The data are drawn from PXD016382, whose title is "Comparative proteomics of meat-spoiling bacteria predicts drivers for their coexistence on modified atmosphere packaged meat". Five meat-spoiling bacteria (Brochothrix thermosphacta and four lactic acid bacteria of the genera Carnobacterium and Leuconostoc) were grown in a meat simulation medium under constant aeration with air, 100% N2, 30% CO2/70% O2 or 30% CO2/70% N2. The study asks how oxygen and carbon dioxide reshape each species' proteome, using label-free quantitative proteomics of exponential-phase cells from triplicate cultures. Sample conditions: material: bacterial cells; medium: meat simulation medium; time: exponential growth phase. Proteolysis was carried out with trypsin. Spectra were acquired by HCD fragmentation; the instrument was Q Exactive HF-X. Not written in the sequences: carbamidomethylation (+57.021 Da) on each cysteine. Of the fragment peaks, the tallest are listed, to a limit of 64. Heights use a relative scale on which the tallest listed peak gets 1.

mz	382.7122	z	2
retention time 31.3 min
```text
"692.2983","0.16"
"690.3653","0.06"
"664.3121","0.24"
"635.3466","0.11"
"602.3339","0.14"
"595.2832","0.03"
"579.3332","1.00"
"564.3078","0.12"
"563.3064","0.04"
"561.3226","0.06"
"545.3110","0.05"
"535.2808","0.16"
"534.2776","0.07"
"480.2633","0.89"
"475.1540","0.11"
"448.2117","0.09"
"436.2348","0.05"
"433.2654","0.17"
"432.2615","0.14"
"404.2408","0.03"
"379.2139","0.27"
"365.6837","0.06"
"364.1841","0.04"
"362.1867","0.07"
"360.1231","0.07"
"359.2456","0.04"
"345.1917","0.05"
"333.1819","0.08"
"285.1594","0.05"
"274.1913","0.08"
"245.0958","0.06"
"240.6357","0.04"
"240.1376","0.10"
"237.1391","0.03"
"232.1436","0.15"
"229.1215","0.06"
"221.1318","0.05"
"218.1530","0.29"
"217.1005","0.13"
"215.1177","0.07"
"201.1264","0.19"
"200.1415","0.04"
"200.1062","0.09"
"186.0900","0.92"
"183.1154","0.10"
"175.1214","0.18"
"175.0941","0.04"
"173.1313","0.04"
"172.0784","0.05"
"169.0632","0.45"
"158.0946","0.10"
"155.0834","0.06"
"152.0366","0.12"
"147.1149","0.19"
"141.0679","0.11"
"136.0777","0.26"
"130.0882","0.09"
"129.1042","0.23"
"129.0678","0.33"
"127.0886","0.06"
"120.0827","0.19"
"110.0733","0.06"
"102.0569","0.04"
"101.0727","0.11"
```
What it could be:
- GQVTFGR: 99%
PTMs: none
Calculated mass: 763.3977 Da
Matched intensity: 52%
Bonds covered: 5 of 6
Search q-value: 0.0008
Order not fixed by the main ion series: G1-Q2
Peak labels:
ion	m/z
Q immonium	101.0727
F immonium	120.0827
a2	158.0946
b2-NH3	169.0632
internal VT-CO	173.1313
y1	175.1214
internal VT-H2O	183.1154
b2	186.0900
internal VT	201.1264
y2-NH3	215.1177
y2	232.1436
y4++	240.6357
b3	285.1594
y6-H2O++	345.1917
y3-NH3	362.1867
y3	379.2139
y4	480.2633
y5-H2O	561.3226
y5	579.3332
y6-NH3	690.3653